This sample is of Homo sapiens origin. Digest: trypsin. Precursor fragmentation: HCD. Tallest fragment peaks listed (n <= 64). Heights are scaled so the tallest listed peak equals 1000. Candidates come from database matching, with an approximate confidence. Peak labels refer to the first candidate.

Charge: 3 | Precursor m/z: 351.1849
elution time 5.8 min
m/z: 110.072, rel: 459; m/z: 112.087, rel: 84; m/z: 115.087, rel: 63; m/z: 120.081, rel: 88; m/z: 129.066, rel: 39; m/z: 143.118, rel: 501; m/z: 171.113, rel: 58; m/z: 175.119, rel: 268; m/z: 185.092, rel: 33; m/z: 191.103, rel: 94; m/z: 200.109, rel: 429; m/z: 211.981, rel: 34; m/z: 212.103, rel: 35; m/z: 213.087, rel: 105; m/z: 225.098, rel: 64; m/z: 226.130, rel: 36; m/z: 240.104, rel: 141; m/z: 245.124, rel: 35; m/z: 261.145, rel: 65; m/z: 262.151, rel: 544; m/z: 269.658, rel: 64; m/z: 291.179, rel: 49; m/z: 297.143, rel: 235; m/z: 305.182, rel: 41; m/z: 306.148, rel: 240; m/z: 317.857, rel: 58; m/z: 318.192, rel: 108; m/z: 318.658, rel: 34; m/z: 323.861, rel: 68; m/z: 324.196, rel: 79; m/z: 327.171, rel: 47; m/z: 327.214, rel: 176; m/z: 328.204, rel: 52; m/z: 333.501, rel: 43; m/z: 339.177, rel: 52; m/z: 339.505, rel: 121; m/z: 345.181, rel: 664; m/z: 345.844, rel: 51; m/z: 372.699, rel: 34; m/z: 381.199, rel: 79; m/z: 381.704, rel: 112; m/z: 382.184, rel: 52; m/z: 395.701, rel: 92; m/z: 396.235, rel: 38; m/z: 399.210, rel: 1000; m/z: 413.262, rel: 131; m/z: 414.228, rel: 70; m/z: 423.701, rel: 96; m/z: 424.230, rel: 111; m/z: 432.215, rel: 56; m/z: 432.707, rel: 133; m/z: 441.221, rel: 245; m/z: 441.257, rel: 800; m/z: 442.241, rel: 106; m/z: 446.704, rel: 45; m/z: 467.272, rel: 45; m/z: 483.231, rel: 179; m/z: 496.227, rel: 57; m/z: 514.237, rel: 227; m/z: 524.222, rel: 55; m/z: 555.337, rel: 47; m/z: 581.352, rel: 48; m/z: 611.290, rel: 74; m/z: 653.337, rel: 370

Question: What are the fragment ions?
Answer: 175.119 [y1] | 262.151 [y2] | 399.210 [y3] | 200.109 [y3++] | 514.237 [y4] | 611.290 [y5] | 306.148 [y5++] | 441.221 [y7++] | 171.113 [b2] | 327.214 [b3] | 441.257 [b4] | 269.658 [b5++] | 653.337 [b6] | 327.171 [b6++] | 395.701 [b7++] | 245.124 [y2-NH3] | 381.199 [y3-H2O] | 382.184 [y3-NH3] | 191.103 [y3-H2O++] | 496.227 [y4-H2O] | 297.143 [y5-H2O++] | 432.215 [y7-H2O++] | 432.707 [y7-NH3++] | 424.230 [b4-NH3] | 261.145 [b5-NH3++] | 318.658 [b6-NH3++] | 143.118 [a2] | 413.262 [a4] | 345.181 [precursor-H2O+++] | 185.092 [internal-PD-CO] | 212.103 [internal-NP] | 213.087 [internal-PD] | 225.098 [internal-HS] | 483.231 [internal-RNPD] | 110.072 [H immonium] | 112.087 [R-NH3 immonium]

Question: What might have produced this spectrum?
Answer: GIRNPDHSR (confidence 0.99)

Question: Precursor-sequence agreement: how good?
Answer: Calculated m/z 351.1846 implies an error of +0.9 ppm.

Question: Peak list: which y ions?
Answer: y1, y2, y3, y4, y5 and y7.